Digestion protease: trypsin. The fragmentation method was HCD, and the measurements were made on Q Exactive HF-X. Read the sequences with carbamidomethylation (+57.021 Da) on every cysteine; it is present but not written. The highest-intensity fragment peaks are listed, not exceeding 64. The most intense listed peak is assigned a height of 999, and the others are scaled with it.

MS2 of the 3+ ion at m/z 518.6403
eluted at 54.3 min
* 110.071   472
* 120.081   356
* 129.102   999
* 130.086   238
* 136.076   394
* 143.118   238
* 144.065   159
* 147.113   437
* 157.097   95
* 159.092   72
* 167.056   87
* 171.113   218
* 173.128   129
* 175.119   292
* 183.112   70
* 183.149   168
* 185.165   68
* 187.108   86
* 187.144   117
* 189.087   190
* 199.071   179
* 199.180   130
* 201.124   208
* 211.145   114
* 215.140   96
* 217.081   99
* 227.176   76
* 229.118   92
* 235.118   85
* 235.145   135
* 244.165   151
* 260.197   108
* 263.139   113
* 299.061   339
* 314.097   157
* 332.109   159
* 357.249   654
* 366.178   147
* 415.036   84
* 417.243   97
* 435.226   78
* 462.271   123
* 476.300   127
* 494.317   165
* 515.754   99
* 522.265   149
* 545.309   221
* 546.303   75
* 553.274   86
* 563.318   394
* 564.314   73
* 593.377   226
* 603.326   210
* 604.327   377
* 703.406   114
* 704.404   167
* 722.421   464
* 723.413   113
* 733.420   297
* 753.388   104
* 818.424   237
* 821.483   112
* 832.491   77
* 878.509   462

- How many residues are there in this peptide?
  It contains 14 residues.

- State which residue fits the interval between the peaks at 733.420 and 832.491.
  The two peaks differ by 99.071; this matches valine (V), residue mass 99.068.

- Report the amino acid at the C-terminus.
  The residue is lysine (K).

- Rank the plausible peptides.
  KYVATLGVEVHPLK
Estimated probability: 99%

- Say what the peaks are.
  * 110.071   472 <immonium H>
* 120.081   356 <?>
* 129.102   999 <y(1)-H2O>
* 130.086   238 <y(1)-NH3>
* 136.076   394 <immonium Y>
* 143.118   238 <internal VA-CO>
* 144.065   159 <?>
* 147.113   437 <y(1)>
* 157.097   95 <internal GV>
* 159.092   72 <?>
* 167.056   87 <?>
* 171.113   218 <internal VA>
* 173.128   129 <?>
* 175.119   292 <?>
* 183.112   70 <?>
* 183.149   168 <internal PL-CO>
* 185.165   68 <?>
* 187.108   86 <?>
* 187.144   117 <internal TL-CO>
* 189.087   190 <?>
* 199.071   179 <?>
* 199.180   130 <?>
* 201.124   208 <internal VE-CO>
* 211.145   114 <internal PL>
* 215.140   96 <internal TL>
* 217.081   99 <?>
* 227.176   76 <?>
* 229.118   92 <internal VE>
* 235.118   85 <internal HP>
* 235.145   135 <internal YV-CO>
* 244.165   151 <?>
* 260.197   108 <y(2)>
* 263.139   113 <internal YV>
* 299.061   339 <?>
* 314.097   157 <?>
* 332.109   159 <?>
* 357.249   654 <y(3)>
* 366.178   147 <internal EVH>
* 415.036   84 <?>
* 417.243   97 <?>
* 435.226   78 <internal YVAT>
* 462.271   123 <b(4)>
* 476.300   127 <y(4)-H2O>
* 494.317   165 <?>
* 515.754   99 <?>
* 522.265   149 <?>
* 545.309   221 <b(5)-H2O>
* 546.303   75 <?>
* 553.274   86 <?>
* 563.318   394 <b(5)>
* 564.314   73 <?>
* 593.377   226 <y(5)>
* 603.326   210 <?>
* 604.327   377 <?>
* 703.406   114 <?>
* 704.404   167 <b(13)(2+)>
* 722.421   464 <y(6)>
* 723.413   113 <?>
* 733.420   297 <b(7)>
* 753.388   104 <?>
* 818.424   237 <?>
* 821.483   112 <y(7)>
* 832.491   77 <b(8)>
* 878.509   462 <y(8)>

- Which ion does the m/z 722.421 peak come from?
  At m/z 722.421: y(6), corresponding to the last 6 residues (EVHPLK), charge 1+.

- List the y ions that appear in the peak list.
  y1, y2, y3, y5, y6, y7 and y8.

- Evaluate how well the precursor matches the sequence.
  The calculated value is m/z 518.6398, and the resulting error is +0.9 ppm.

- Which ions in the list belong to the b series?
  b4, b5, b7, b8 and b13.